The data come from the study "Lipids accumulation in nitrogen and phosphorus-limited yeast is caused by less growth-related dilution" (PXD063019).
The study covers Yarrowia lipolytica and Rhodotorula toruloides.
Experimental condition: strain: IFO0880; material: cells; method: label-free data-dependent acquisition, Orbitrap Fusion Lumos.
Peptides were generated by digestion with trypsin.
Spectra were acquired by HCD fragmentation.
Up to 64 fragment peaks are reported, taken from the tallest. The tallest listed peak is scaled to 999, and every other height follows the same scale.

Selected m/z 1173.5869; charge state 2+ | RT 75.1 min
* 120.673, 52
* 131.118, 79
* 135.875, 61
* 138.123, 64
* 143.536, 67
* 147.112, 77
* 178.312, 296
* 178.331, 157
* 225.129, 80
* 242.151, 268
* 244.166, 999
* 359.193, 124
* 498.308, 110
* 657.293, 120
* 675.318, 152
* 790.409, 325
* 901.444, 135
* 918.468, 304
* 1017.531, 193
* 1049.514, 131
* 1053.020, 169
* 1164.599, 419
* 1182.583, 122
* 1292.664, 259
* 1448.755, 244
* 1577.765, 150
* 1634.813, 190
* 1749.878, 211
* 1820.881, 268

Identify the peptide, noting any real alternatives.
LQQGVADGEGVQFVQGNFLDPK
Confidence in the match: confident

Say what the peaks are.
y1 147.112
b2 242.151
y2 244.166
y3 359.193
y7 790.409
y8-NH3 901.444
y8 918.468
y9 1017.531
y20(2+) 1053.020
y10 1164.599
b12 1182.583
y11 1292.664
y13 1448.755
y15 1634.813
y17 1820.881

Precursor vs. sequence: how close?
The m/z calculates to 1173.5899, so the error is -2.5 ppm.

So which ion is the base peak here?
What appears at m/z 244.166 is y2, namely the last 2 residues (PK), charge 1+.